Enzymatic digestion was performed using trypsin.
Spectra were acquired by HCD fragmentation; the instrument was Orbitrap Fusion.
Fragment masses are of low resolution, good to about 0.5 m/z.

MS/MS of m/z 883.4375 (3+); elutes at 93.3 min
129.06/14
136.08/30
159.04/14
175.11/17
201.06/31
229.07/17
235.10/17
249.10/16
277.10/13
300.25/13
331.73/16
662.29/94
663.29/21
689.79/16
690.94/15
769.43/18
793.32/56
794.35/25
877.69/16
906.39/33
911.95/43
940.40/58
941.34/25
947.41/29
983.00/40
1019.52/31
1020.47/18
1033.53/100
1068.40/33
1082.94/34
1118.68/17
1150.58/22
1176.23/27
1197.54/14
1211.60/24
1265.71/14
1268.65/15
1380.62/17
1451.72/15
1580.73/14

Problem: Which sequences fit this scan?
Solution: LYVQRVFIMDDAEQFMPNYLR
Certainty: confident, 99%
Alternatives: none in contention

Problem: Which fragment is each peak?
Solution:
- 136.08: immonium Y
- 175.11: y1+
- 249.10: a2+
- 277.10: b2+
- 331.73: y5++
- 662.29: y5+
- 663.29: y5+ isotope
- 793.32: y6+
- 794.35: y6+ isotope
- 877.69: parent-H2O+++
- 906.39: b7+
- 940.40: y7+
- 941.34: y7+ isotope
- 1019.52: b8+
- 1020.47: b8+ isotope
- 1033.53: b17-H2O++
- 1068.40: y8+
- 1150.58: b9+
- 1197.54: y9+
- 1265.71: b10+
- 1380.62: b11+
- 1451.72: b12+
- 1580.73: b13+